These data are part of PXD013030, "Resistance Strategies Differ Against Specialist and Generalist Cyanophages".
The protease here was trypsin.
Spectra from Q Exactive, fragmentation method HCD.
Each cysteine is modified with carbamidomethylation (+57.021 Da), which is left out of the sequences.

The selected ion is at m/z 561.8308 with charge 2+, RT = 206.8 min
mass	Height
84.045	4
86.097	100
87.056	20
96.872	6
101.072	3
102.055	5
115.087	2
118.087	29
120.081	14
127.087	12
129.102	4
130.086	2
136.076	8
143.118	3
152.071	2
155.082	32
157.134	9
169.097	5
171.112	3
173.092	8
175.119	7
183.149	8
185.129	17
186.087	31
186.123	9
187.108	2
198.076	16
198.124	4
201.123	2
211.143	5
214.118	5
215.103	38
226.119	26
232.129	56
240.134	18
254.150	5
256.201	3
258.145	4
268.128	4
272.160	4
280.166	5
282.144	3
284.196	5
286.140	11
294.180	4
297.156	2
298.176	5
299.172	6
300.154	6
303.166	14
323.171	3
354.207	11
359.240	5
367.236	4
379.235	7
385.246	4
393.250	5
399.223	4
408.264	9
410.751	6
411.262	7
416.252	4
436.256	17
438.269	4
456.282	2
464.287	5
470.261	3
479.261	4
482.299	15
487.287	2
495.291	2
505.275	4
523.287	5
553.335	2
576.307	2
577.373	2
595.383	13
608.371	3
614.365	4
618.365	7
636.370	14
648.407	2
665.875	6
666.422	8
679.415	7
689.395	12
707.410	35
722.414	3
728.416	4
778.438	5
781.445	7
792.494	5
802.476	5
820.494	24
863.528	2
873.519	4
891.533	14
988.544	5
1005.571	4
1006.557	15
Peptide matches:
- GPAPLSLALANV [0.99]
PTMs: none | Elemental formula: C51H87N13O15 | Calculated mass: 1121.6445 Da | Explained intensity: 72% | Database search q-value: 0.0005 | Neutral mass: 1121.647 Da | Termini: one end was not made by the enzyme
Ions assigned: 118.087 y1, 232.129 y2, 303.166 y3, 416.252 y4, 487.287 y5, 155.082 b2, 226.119 b3, 323.171 b4, 436.256 b5, 523.287 b6, 636.370 b7, 707.410 b8, 820.494 b9, 891.533 b10, 1005.571 b11, 214.118 y2-H2O, 215.103 y2-NH3, 286.140 y3-NH3, 399.223 y4-NH3, 470.261 y5-NH3, 505.275 b6-H2O, 618.365 b7-H2O, 689.395 b8-H2O, 802.476 b9-H2O, 873.519 b10-H2O, 988.544 b11-NH3, 127.087 a2, 198.124 a3, 495.291 a6, 679.415 a8, 792.494 a9, 157.134 LA-CO internal, 169.097 PA internal, 183.149 PL-CO internal, 185.129 LA internal, 186.087 AN internal, 201.123 LS internal, 211.143 PL internal, 254.150 SLA-H2O internal, 272.160 SLA internal, 280.166 PLS-H2O internal, 298.176 PLS internal, 299.172 LAN internal, 379.235 PAPL internal, 385.246 LSLA internal, 411.262 PLSL internal, 482.299 PLSLA internal, 595.383 PLSLAL internal, 86.097 imm(L/I), 87.056 imm(N)